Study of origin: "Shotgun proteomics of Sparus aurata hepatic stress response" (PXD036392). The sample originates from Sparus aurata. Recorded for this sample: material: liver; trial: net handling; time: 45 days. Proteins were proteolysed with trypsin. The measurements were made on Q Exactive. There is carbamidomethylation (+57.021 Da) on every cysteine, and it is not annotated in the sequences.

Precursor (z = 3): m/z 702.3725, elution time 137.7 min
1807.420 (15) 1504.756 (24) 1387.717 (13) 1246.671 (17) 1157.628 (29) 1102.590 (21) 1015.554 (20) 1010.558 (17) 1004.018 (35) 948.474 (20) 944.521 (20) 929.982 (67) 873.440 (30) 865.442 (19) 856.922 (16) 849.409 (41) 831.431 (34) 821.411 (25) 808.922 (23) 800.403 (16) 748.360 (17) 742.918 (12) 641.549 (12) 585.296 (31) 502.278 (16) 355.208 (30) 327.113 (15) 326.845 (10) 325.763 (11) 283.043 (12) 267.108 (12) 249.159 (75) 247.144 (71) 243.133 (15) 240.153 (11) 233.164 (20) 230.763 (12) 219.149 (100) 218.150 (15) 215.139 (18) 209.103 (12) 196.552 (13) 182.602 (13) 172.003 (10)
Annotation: HA internal at 209.103; LE-CO internal at 215.139; y2 at 218.150; a2 at 219.149; LE internal at 243.133; b2 at 247.144; EH internal at 267.108; y3 at 355.208; y5 at 585.296; y6 at 748.360; y14-NH3++ at 800.403; y14++ at 808.922; y7 at 849.409; y15++ at 873.440; y16++ at 929.982; y8 at 948.474; b10 at 1157.628
Candidates:
1) VFLENVIRDAVTYTEHAK (firm)
Elemental formula: C95H149N25O29; Calculated monoisotopic mass: 2104.0953 Da; Share of listed intensity explained: 51%; Bond coverage: 9 of 17; Measured neutral mass: 2104.096 Da